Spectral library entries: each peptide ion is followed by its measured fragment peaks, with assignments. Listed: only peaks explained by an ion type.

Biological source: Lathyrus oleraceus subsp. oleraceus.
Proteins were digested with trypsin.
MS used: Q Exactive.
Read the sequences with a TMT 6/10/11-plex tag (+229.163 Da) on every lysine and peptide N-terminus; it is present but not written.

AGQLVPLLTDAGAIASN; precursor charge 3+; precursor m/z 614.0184
133.061 266 y1
159.077 30 internal-AS
183.149 152 internal-PL-CO
185.129 31 internal-AI
197.128 28 internal-VP
200.103 31 internal-AGA
202.082 45 y2-H2O
203.066 111 y2-NH3
211.144 197 internal-PL
215.139 21 internal-LT
217.083 38 internal-TD
220.093 134 y2
230.170 130 intact tag
242.150 24 internal-QL
244.093 54 internal-DAG
273.120 41 y3-H2O
288.120 46 internal-TDA
301.208 75 b1
315.130 44 internal-DAGA
324.228 64 internal-PLL
330.167 24 internal-LTD
345.140 35 internal-TDAG
358.229 111 b2
425.274 40 internal-PLLT
458.292 223 a3
486.288 999 b3
540.304 46 internal-PLLTD
571.377 289 a4
599.372 961 b4
670.443 120 a5
698.440 628 b5
908.576 73 b7
Probability: 99%

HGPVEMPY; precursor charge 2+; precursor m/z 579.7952
110.071 53 immonium H
136.076 23 immonium Y
155.081 33 internal-GP
169.133 48 internal-PV-CO
182.081 51 y1
197.128 22 internal-PV
230.170 531 intact tag
254.150 22 internal-GPV
279.134 999 y2
326.170 20 internal-PVE
339.234 205 a1
367.229 493 b1
396.255 28 a2
410.174 24 y3
424.250 869 b2
493.307 120 a3
521.302 285 b3
592.376 934 a4
620.371 668 b4
721.419 371 a5
749.413 960 b5
852.459 99 a6
880.455 46 b6
Probability: 98%

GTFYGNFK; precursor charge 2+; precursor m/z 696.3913
120.082 87 immonium F
136.076 52 immonium Y
230.170 999 intact tag
259.197 58 a1
287.191 196 b1
360.244 156 a2
376.276 277 y1
388.239 293 b2
507.312 300 a3
523.346 126 y2
535.308 343 b3
637.385 81 y3
670.377 142 a4
687.883 43 parent-NH3^2
694.406 256 y4
698.372 157 b4
755.391 114 b5
841.441 122 a6
857.472 158 y5
869.437 179 b6
988.510 111 a7
1004.538 106 y6
1016.506 38 b7
1105.589 34 y7
Probability: 99%

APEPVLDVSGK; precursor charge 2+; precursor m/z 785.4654
230.170 999 intact tag
273.212 437 a1
301.207 532 b1
310.212 50 internal-PVL
324.155 72 internal-PEP
376.275 80 y1
398.259 36 b2
423.224 64 internal-PEPV
425.239 208 internal-PVLD
433.297 176 y2
499.308 151 a3
520.329 359 y3
524.308 19 internal-PVLDV
527.303 226 b3
536.309 26 internal-PEPVL
619.398 374 y4
624.353 31 b4
651.335 66 internal-PEPVLD
695.428 79 a5
723.425 64 b5
734.424 231 y5
808.512 15 a6
836.509 22 b6
847.509 223 y6
946.579 28 y7
951.534 162 b7
1025.620 21 y8-H2O
1043.630 316 y8
1050.603 19 b8
1269.727 195 y10
1569.925 259 parent
Probability: 99%

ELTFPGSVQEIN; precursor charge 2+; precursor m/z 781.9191
120.081 162 immonium F
133.061 180 y1
224.103 212 internal-PGS-H2O
228.134 78 y2-H2O
230.170 403 intact tag
242.113 110 internal-PGS
246.145 50 y2
331.218 73 a1
359.212 310 b1
444.302 51 a2
469.240 50 internal-PGSVQ
472.297 319 b2
545.351 99 a3
555.335 233 b3-H2O
573.345 781 b3
692.417 232 a4
702.403 264 b4-H2O
720.413 999 b4
874.486 183 b6
933.525 98 a7
943.509 277 b7-H2O
961.519 319 b7
1060.588 82 b8
Probability: 99%